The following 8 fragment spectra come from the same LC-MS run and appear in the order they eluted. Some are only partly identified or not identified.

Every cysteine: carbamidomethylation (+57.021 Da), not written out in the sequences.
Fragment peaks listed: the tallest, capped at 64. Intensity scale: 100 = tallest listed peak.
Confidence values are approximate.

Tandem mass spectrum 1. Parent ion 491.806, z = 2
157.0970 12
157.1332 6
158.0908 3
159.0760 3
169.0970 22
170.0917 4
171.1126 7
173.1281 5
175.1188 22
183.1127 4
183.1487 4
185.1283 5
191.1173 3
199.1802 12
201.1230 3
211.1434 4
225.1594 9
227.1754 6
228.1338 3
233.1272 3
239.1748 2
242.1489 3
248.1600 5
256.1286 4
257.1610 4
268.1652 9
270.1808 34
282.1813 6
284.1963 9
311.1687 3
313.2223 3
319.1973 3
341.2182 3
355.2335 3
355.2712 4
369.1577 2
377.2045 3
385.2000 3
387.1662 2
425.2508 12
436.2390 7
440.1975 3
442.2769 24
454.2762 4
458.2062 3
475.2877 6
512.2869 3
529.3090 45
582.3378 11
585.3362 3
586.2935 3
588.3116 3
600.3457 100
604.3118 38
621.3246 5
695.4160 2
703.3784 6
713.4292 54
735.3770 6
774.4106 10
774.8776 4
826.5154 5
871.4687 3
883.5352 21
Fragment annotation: 175.12 = y1, 442.28 = y4, 529.31 = y5, 600.35 = y6, 713.43 = y7, 826.52 = y8, 883.54 = y9, 157.10 = b2, 270.18 = b3, 158.09 = y1-NH3, 257.16 = y2-NH3, 425.25 = y4-NH3, 512.29 = y5-NH3, 582.34 = y6-H2O, 695.42 = y7-H2O, 157.13 = internal LA-CO, 159.08 = internal AS, 169.10 = internal PA, 171.11 = internal GL, 185.13 = internal LA, 199.18 = internal LL-CO, 227.18 = internal LL, 256.13 = internal ASP, 268.17 = internal PAV, 284.20 = internal GLL, 355.23 = internal GLLA
Putative peptide: VGLLASPAVR (near certain)
Protein match: Aspartate racemase (SPOA0062, Q5LLG5)
Residues: 124-133
Precursor neutral mass: 981.597 Da
Residues the ladder does not order: P7-V9
Further peaks fit a co-eluting peptide: LPAVPGMTAK (2+, m/z 492.78): 211.14 = b2, 282.18 = b3, 319.20 = y3, 604.31 = y6, 703.38 = y7, 871.47 = y9

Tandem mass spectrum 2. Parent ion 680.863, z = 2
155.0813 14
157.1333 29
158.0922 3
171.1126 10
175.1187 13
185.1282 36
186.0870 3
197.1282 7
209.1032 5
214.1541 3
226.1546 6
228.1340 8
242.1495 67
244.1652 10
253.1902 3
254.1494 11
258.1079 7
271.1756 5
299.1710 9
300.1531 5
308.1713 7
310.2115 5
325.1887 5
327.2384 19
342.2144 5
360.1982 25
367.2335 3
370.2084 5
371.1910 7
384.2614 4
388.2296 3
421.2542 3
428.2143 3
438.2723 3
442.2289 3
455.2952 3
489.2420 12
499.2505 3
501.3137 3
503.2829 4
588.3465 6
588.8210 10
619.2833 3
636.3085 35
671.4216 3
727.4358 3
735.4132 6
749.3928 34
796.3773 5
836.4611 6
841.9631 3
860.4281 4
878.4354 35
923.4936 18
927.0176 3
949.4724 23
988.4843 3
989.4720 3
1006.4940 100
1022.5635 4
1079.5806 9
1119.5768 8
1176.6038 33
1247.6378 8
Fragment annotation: 175.12 = y1, 360.20 = y3, 489.24 = y4, 636.31 = y5, 749.39 = y6, 878.44 = y7, 949.47 = y8, 1006.49 = y9, 1119.58 = y10, 1176.60 = y11, 1247.64 = y12, 185.13 = b2, 242.15 = b3, 158.09 = y1-NH3, 619.28 = y5-NH3, 860.43 = y7-H2O, 988.48 = y9-H2O, 989.47 = y9-NH3, 157.13 = a2, 214.15 = a3, 171.11 = internal GL, 186.09 = internal GQ, 228.13 = internal GLG, 258.11 = internal GAE, 299.17 = internal AGLG, 371.19 = internal LGAE
Putative peptide: LAGLGAEIFEGQR (near certain)
Protein match: UDP-N-acetylmuramate--L-alanine ligase (murC, Q5LU62)
Residues: 52-64
Precursor neutral mass: 1359.711 Da
Residues the ladder does not order: G11-Q12

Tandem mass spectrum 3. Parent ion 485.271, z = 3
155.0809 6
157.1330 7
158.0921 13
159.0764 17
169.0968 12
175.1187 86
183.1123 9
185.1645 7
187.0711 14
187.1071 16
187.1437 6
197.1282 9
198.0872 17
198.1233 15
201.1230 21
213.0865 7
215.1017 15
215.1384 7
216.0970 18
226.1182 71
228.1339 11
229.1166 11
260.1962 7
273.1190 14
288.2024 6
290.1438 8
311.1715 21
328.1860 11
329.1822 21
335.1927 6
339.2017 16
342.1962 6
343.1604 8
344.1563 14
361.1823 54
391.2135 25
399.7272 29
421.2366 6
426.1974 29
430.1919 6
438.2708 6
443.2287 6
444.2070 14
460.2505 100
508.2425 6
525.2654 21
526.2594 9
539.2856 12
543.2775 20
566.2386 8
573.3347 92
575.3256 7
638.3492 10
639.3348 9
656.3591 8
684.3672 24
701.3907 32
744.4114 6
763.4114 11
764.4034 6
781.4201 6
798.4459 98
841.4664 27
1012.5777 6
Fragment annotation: 175.12 = y1, 290.14 = y2, 361.18 = y3, 460.25 = y4, 573.33 = y5, 701.39 = y6, 798.45 = y7, 399.73 = y7++, 1012.58 = y9, 215.10 = b2, 328.19 = b3, 543.28 = b5, 656.36 = b6, 158.09 = y1-NH3, 273.12 = y2-NH3, 344.16 = y3-NH3, 443.23 = y4-NH3, 684.37 = y6-NH3, 342.20 = y6-H2O++, 781.42 = y7-NH3, 391.21 = y7-NH3++, 525.27 = b5-H2O, 638.35 = b6-H2O, 639.33 = b6-NH3, 187.11 = a2, 159.08 = internal AD-CO, 187.07 = internal AD, 187.14 = internal TL-CO, 197.13 = internal TL-H2O, 198.09 = internal NT-H2O, 198.12 = internal PQ-CO, 201.12 = internal DL-CO, 215.14 = internal TL, 216.10 = internal NT, 226.12 = internal PQ, 228.13 = internal LN, 229.12 = internal DL, 311.17 = internal LNT-H2O, 329.18 = internal LNT, 339.20 = internal LPQ, 343.16 = internal DLN, 438.27 = internal PQIV, 444.21 = internal DLNT
Putative peptide: VDLNTLPQIVADR (near certain)
Protein match: Metallopeptidase, family M24 (SPO2857, Q5LPJ1)
Residues: 274-286
Precursor neutral mass: 1452.791 Da
Residues the ladder does not order: V1-D2

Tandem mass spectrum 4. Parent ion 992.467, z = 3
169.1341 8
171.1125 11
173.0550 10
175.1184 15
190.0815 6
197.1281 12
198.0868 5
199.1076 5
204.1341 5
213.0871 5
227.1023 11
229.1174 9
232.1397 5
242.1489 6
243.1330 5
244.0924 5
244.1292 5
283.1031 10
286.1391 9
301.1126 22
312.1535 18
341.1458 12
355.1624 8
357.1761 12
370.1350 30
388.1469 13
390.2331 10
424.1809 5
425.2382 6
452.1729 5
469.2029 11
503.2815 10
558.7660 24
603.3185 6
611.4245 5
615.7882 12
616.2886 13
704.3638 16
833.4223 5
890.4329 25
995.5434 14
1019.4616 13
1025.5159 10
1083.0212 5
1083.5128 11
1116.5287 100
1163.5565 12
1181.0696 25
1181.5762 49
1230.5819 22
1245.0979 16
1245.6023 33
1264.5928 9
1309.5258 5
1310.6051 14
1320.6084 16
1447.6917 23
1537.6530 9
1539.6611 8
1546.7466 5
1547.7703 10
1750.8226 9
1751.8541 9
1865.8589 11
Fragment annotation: 390.23 = y4, 1163.56 = y12, 1310.61 = y13, 1447.69 = y14, 1546.75 = y15, 1750.82 = y17, 1865.86 = y18, 1025.52 = y20++, 1083.02 = y21++, 1181.07 = y23++, 1245.10 = y25++, 173.06 = b2, 301.11 = b3, 388.15 = b4, 283.10 = b3-H2O, 370.14 = b4-H2O, 469.20 = b5-H2O, 1264.59 = b14-H2O, 244.09 = internal ADG, 244.13 = internal SVG, 312.15 = internal PVD, 357.18 = internal LADG, 425.24 = internal PVDL, 1181.58 = y23++ isotope, 1245.60 = y25++ isotope
Putative peptide: DGQSVGAPVDLADGFVHFSTAEQAGETAAK (very likely)
Protein match: DUF952 domain-containing protein (SPO2905, Q5LPE3)
Residues: 18-47
Precursor neutral mass: 2974.379 Da
Residues the ladder does not order: D1-G2, G6-A7, P8-V9, L11-A12, G14-F15, S19-E26, T27-K30

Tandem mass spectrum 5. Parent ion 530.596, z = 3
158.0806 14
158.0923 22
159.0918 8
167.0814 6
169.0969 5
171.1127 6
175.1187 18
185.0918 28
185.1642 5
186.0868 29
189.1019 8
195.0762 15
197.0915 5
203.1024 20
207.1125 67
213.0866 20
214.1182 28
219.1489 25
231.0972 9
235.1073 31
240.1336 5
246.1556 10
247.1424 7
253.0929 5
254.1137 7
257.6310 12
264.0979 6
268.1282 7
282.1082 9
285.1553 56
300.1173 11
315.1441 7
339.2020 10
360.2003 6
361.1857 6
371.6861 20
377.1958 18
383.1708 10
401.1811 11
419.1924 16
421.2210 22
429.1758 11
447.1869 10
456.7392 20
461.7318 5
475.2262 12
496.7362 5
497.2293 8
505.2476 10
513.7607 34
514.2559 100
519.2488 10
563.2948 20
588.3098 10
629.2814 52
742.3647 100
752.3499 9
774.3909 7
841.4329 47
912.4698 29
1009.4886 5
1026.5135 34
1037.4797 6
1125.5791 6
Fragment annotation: 175.12 = y1, 246.16 = y2, 377.20 = y3, 189.10 = y3++, 514.26 = y4, 257.63 = y4++, 629.28 = y5, 315.14 = y5++, 742.36 = y6, 371.69 = y6++, 841.43 = y7, 421.22 = y7++, 912.47 = y8, 456.74 = y8++, 1026.51 = y9, 513.76 = y9++, 1125.58 = y10, 563.29 = y10++, 231.10 = b2, 158.09 = y1-NH3, 497.23 = y4-NH3, 1009.49 = y9-NH3, 505.25 = y9-NH3++, 213.09 = b2-H2O, 300.12 = b3-H2O, 447.19 = b4-H2O, 203.10 = a2, 171.11 = internal AV, 186.09 = internal NA, 207.11 = internal SF-CO, 214.12 = internal VN, 219.15 = internal FV-CO, 235.11 = internal SF, 247.14 = internal FV, 253.09 = internal DH, 285.16 = internal VNA, 361.19 = internal FVN
Putative peptide: ETSFVNAVLDHMAR (near certain)
Protein match: Transcription antitermination protein NusB (nusB, Q5LSK4)
Residues: 140-153
Precursor neutral mass: 1588.766 Da
Residues the ladder does not order: E1-T2, S3-F4

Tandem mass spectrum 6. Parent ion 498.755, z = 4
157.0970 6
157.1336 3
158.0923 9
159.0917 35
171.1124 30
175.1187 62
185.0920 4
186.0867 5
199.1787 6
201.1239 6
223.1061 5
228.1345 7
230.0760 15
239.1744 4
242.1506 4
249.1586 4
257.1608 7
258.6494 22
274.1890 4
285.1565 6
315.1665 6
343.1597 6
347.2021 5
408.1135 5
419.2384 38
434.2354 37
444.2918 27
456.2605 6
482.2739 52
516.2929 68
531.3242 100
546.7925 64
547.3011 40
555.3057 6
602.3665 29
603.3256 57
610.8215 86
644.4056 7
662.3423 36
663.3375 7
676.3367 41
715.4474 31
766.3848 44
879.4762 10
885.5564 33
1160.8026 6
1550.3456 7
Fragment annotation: 175.12 = y1, 419.24 = y3, 516.29 = y4, 258.65 = y4++, 603.33 = y5, 766.38 = y6, 879.48 = y7, 171.11 = b2, 285.16 = b3, 158.09 = y1-NH3, 257.16 = a3, 228.13 = internal GGL, 230.08 = internal DGG, 343.16 = internal DGGL, 159.09 = immonium W
Putative peptide: GLNAQWTDGGLLYSPPFR (very likely)
Protein match: Glutamate/glutamine/aspartate/asparagine ABC transporter, periplasmic substrate-binding protein (SPO0519, Q5LW24)
Residues: 363-380
Precursor neutral mass: 1990.991 Da
Residues the ladder does not order: G1-L2, A4-L11, P16-F17
Further peaks fit a co-eluting peptide: RPIDPERIDQMISGIVR (4+, m/z 499.53): 274.19 = y2, 444.29 = y4, 482.27 = b4, 531.32 = y5, 644.41 = y6

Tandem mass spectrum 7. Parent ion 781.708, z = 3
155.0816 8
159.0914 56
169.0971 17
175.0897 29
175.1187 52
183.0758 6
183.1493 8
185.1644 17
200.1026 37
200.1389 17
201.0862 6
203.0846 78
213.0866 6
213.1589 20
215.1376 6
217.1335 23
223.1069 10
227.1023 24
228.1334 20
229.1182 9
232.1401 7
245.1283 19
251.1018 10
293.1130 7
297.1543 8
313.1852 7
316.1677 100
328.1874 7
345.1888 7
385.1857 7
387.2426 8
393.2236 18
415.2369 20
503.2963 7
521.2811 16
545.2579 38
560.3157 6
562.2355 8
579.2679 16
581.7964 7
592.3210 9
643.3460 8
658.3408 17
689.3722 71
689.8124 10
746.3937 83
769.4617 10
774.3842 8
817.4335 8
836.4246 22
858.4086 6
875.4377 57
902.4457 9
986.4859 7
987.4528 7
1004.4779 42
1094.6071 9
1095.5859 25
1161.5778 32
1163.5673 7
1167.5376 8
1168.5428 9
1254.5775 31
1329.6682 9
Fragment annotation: 175.12 = y1, 393.22 = y3, 521.28 = y4, 592.32 = y5, 689.37 = y6, 345.19 = y6++, 746.39 = y7, 875.44 = y8, 1004.48 = y9, 1167.54 = y10, 1254.58 = y11, 203.08 = b2, 316.17 = b3, 415.24 = b4, 643.35 = b6, 774.38 = b7, 858.41 = y8-NH3, 987.45 = y9-NH3, 175.09 = a2, 387.24 = a4, 155.08 = internal GP, 169.10 = internal PA, 185.16 = internal LV-CO, 200.10 = internal AQ, 213.16 = internal LV, 217.13 = internal PF-CO, 223.11 = internal SY-CO, 229.12 = internal ID, 245.13 = internal PF, 251.10 = internal SY, 293.11 = internal YE, 297.15 = internal PAQ, 328.19 = internal VID, 1168.54 = y10 isotope
Putative peptide: AMLVIDMPFASYEEGPAQAFR (near certain)
Protein match: 3-methyl-2-oxobutanoate hydroxymethyltransferase (panB, Q5LWP5)
Residues: 83-103
Precursor neutral mass: 2342.102 Da
Residues the ladder does not order: A1-M2, I5-D6, P8-A10, A19-F20

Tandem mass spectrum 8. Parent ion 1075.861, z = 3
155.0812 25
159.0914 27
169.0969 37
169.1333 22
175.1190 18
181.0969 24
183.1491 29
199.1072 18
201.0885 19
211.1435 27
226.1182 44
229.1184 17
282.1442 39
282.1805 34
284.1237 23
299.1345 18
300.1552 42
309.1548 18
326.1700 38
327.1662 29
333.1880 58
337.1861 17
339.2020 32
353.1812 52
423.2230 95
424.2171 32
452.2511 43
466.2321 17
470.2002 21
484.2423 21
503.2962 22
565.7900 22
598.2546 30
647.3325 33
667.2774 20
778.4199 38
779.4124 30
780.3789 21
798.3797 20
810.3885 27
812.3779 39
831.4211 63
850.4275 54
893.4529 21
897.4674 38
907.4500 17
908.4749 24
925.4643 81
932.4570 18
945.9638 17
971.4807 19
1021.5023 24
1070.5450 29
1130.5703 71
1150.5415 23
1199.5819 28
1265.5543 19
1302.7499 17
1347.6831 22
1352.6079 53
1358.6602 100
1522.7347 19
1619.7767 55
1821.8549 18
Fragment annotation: 647.33 = y6, 831.42 = y8, 932.46 = y9, 1130.57 = y11, 565.79 = y11++, 1358.66 = y13, 971.48 = b9, 1070.55 = b10, 159.09 = immonium W
Putative peptide: IGDWTLDGLVPGEWQSLPMPTTPSPSTSQK (toss-up)
Precursor neutral mass: 3224.561 Da

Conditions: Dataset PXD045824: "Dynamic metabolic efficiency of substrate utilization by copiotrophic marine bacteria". The study's record names Alteromonas macleodii and Ruegeria pomeroyi DSS-3. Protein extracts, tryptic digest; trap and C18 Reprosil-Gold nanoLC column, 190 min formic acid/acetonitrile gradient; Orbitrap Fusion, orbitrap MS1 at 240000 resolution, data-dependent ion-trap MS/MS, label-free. The proteins had been digested by trypsin. The spectra were recorded on Orbitrap Fusion.